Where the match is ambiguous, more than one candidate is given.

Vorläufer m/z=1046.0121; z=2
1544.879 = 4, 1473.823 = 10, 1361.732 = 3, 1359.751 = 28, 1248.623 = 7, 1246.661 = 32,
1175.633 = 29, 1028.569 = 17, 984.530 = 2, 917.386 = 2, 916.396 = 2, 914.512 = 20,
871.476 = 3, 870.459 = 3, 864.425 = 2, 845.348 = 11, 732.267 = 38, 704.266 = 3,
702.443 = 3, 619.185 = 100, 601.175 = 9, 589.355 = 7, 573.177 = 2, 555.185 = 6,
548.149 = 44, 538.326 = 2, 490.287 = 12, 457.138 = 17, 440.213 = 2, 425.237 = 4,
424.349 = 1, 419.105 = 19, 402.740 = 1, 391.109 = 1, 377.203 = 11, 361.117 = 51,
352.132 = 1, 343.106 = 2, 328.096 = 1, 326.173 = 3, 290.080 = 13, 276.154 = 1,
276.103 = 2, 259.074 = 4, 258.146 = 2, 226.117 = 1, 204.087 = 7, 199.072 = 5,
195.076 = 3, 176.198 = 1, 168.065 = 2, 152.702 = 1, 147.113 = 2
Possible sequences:
1. (pyro)-QM(ox)C(cam)EAILAFNPDLVITEK	0.99
Modified residues: cyclisation to pyroglutamate on the N-terminus, oxidation on M2 and carbamidomethylation on C3 | Mass error: +1.5 ppm | Bond coverage: 15 of 17 | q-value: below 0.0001 | From protein: T-complex protein 1 subunit gamma (SMACR_02519, A0A8S8ZL63) | Protein's organism: Sordaria macrospora | Residues whose order the peaks leave open: Q1-M2, P11-D12
Ion assignments:
m/z 147.113: y(1)
m/z 195.076: b(2)-CH4SO
m/z 258.146: y(2)-H2O
m/z 259.074: b(2)
m/z 276.154: y(2)
m/z 290.080: int. C(cam)E
m/z 326.173: int. PDL
m/z 343.106: int. C(cam)EA-H2O
m/z 361.117: int. C(cam)EA
m/z 377.203: y(3)
m/z 391.109: a(3)
m/z 419.105: b(3)
m/z 425.237: int. PDLV
m/z 440.213: int. NPDL
m/z 490.287: y(4)
m/z 538.326: int. PDLVI
m/z 548.149: b(4)
m/z 555.185: b(5)-CH4SO
m/z 589.355: y(5)
m/z 601.175: b(5)-H2O
m/z 619.185: b(5)
m/z 702.443: y(6)
m/z 732.267: b(6)
m/z 845.348: b(7)
m/z 914.512: y(8)
m/z 916.396: b(8)
m/z 1028.569: y(9)
m/z 1175.633: y(10)
m/z 1246.661: y(11)
m/z 1359.751: y(12)

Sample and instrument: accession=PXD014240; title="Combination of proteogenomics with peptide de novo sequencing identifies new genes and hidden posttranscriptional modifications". Derived from Sordaria macrospora. Experimental condition: strain: R19027 (wild type); genotype: wild type; genome: PRJNA391581; material: mycelium; time: 7 days; medium: BMM liquid medium; method: trypsin digestion, pH 8. Digest: trypsin.